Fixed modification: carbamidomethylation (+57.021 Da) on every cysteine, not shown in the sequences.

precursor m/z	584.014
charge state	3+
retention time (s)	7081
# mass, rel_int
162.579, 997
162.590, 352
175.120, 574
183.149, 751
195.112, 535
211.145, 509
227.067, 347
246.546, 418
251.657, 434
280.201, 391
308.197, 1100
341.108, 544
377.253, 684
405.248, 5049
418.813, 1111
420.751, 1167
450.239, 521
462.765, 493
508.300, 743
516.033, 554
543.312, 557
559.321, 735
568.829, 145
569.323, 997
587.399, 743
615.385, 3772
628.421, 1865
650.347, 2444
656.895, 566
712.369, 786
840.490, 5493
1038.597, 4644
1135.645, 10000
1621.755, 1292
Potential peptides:
1. PLPPPLPPTPDQVIIR [0.99]
Chemical formula: C83H136N20O21
Share of listed intensity explained: 74%
Cleavages seen: 8 of 15
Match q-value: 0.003
Protein match: Splicing factor 3A subunit 1 (sf3a1, A0A6P6PWV3)
Precursor neutral mass: 1749.020 Da
Cleavage: one end was not made by the enzyme
Order not shown by the fragments: P1-L2, P5-L6, P8-T9, P10-D11, Q12-I15
Ions assigned:
y1 +R: 175.12
y5: 628.42
y7 +PD: 840.49
y7^2: 420.75
y9 +PT: 1038.60
y10 +P: 1135.65
b2 +PL: 211.15
b3 +P: 308.20
b4 +P: 405.25
b6 +PL: 615.39
y8-NH3^2: 462.77
y10-H2O^2: 559.32
a2: 183.15
a3: 280.20
a4: 377.25
internal-PP: 195.11

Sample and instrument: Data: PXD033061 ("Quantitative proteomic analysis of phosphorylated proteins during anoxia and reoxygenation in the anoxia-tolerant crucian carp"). organism=Carassius carassius. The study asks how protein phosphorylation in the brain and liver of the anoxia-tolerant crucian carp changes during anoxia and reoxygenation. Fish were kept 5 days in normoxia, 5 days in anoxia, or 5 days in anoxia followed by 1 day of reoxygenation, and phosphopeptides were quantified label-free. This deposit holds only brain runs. Sample details: material: brain; extract: phosphopeptides (TiO2 enrichment). Protease for the digest: trypsin. Acquisition was done on Q Exactive.